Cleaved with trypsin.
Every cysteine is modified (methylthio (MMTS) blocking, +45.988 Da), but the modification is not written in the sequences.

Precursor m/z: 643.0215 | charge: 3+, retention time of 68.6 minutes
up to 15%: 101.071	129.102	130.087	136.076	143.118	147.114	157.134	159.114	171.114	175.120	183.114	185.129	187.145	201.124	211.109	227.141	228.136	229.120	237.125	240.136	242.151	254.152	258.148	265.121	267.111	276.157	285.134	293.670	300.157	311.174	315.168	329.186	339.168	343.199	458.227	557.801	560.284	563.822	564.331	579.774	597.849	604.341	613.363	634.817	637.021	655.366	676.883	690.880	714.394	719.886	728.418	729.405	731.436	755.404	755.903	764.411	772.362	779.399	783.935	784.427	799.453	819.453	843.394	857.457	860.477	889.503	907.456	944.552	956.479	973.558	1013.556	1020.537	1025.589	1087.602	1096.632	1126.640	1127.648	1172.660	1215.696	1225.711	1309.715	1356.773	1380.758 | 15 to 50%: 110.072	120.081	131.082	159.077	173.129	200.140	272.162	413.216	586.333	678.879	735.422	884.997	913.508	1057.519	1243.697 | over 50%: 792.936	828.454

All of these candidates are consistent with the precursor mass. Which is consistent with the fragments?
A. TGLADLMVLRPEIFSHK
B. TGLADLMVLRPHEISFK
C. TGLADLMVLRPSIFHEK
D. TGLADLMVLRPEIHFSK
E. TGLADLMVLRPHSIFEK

TGLADLMVLRPSIFHEK, listed as C. How many b and y ions does each candidate match? 17 for A, 17 for B, 20 for C, 17 for D and 18 for E.

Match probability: 0.99
Assigned peaks: 147.114 = y1, 276.157 = y2, 413.216 = y3, 560.284 = y4, 857.457 = y7, 1013.556 = y8, 1126.640 = y9, 563.822 = y9 2+, 1225.711 = y10, 613.363 = y10 2+, 678.879 = y11 2+, 735.422 = y12 2+, 792.936 = y13 2+, 828.454 = y14 2+, 884.997 = y15 2+, 913.508 = y16 2+, 159.077 = b2, 272.162 = b3, 343.199 = b4, 458.227 = b5, 129.102 = y1-H2O, 130.087 = y1-NH3, 258.148 = y2-H2O, 783.935 = y13-H2O 2+, 784.427 = y13-NH3 2+, 819.453 = y14-H2O 2+, 254.152 = b3-H2O, 131.082 = a2, 637.021 = p-H2O 3+, 143.118 = internal GL-CO, 157.134 = internal LA-CO, 171.114 = internal GL, 173.129 = internal SI-CO, 183.114 = internal SI-H2O, 185.129 = internal LA, 201.124 = internal SI, 229.120 = internal DL, 242.151 = internal GLA, 267.111 = internal HE, 285.134 = internal FH, 300.157 = internal LAD, 110.072 = imm. H, 120.081 = imm. F, 1127.648 = y9 13C